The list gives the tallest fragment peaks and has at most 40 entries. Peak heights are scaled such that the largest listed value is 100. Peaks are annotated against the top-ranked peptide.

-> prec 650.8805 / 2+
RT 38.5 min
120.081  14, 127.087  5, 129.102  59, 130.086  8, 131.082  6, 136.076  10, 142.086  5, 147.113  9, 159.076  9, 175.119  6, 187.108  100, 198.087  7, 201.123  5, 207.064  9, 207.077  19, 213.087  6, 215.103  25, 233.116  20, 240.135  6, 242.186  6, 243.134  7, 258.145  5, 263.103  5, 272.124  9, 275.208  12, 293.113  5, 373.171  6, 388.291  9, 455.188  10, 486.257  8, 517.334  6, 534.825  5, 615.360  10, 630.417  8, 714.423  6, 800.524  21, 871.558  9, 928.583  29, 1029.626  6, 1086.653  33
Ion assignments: 187.108 [a2], 129.102 [y1-H2O], 1086.653 [y11], 928.583 [y9], 215.103 [b2], 800.524 [y7], 275.208 [y2], 871.558 [y8], 159.076 [int. GT], 272.124 [b3], 147.113 [y1], 388.291 [y3], 130.086 [y1-NH3], 630.417 [y5], 243.134 [int. LE], 517.334 [y4], 1029.626 [y10], 240.135 [int. VGT-H2O], 373.171 [b4], 131.082 [int. GT-CO], 242.186 [int. IK], 258.145 [int. VGT], 534.825 [y11-H2O^2+]
Candidate: DVGTGAGLLEIKK 0.99
Explained intensity: 72%
Cleavages seen: 10 of 12
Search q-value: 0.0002
Protein match: T-complex protein 1 subunit gamma (CCT3, P49368)
Protein positions: 342-354
Protein's organism: Homo sapiens
Precursor neutral mass: 1299.746 Da
Cleavage: one end was not made by the enzyme
Stretches of unproven order: D1-V2, G7-L8

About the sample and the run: Sample source (organism): Homo sapiens. Proteins were cut into peptides with trypsin. The instrument was Q Exactive HF, and the fragmentation method was HCD.